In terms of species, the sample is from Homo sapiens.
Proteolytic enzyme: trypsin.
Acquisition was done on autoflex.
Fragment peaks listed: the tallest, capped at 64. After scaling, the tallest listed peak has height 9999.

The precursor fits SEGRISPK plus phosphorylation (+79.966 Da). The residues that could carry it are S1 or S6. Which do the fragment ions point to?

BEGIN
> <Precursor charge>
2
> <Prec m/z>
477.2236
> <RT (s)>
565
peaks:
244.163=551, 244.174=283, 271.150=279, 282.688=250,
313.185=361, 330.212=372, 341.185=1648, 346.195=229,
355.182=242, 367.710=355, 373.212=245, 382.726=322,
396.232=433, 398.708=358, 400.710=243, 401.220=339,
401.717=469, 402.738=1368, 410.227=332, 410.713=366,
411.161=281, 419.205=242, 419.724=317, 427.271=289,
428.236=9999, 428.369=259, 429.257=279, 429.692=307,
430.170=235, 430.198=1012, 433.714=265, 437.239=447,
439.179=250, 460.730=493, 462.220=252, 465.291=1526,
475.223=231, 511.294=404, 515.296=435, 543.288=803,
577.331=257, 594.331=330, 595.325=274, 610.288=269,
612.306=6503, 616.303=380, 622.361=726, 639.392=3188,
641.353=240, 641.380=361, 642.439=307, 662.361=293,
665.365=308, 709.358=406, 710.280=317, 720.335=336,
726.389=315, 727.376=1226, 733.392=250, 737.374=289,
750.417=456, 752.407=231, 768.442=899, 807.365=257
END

What is seen for b4 at 430.198, b5 at 543.288 and y6 at 737.374 fits S6 and does not fit S1. Assigned site S6: SEGRIS(ph)PK.

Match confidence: near certain, 99%
Assigned peaks: precursor-98^2 at 428.24; b6-98 at 612.31; y6-98 at 639.39; b4 at 430.20; y7-98 at 768.44; b5 at 543.29; y2 at 244.16; b7-98 at 709.36; y3-98 at 313.19; y6-17 at 720.34; b6 at 710.28; y6 at 737.37; y3 at 411.16; y7^2 at 433.71; b7-98^2 at 355.18